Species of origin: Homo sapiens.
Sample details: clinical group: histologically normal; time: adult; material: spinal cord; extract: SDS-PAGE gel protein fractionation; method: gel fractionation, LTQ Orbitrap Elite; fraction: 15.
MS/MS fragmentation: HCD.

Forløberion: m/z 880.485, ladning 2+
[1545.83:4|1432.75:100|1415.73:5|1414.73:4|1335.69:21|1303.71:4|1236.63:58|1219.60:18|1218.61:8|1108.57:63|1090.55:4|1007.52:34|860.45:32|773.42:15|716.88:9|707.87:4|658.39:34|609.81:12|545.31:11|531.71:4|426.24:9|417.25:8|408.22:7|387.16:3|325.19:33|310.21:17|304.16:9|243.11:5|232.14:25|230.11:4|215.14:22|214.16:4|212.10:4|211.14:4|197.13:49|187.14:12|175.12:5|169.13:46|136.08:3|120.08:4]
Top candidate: ITIPVQTFSN(+0.98)LQIRE
Match confidence: firm
Mods: deamidation on N10; Elemental formula: C79H130N20O25; Theoretical neutral mass: 1758.9516 Da; Matched intensity: 85%; Backbone bonds with an ion: 12 of 14; Protein: Glial fibrillary acidic protein (GFAP, P14136); Observed mass: 1758.955 Da
Fragment assignments: 120.08 is F immonium | 187.14 is a2 | 197.13 is b2-H2O | 211.14 is int. IP | 212.10 is int. QT-H2O | 215.14 is b2 | 230.11 is int. QT | 304.16 is y2 | 310.21 is b3-H2O | 325.19 is int. PVQ | 417.25 is y3 | 426.24 is int. PVQT | 545.31 is y4 | 609.81 is y10-H2O++ | 658.39 is y5 | 707.87 is y12-H2O++ | 716.88 is y12++ | 773.42 is y6 | 860.45 is y7 | 1007.52 is y8 | 1090.55 is y9-H2O | 1108.57 is y9 | 1218.61 is y10-H2O | 1219.60 is y10-NH3 | 1236.63 is y10 | 1335.69 is y11 | 1414.73 is y12-H2O | 1415.73 is y12-NH3 | 1432.75 is y12 | 1545.83 is y13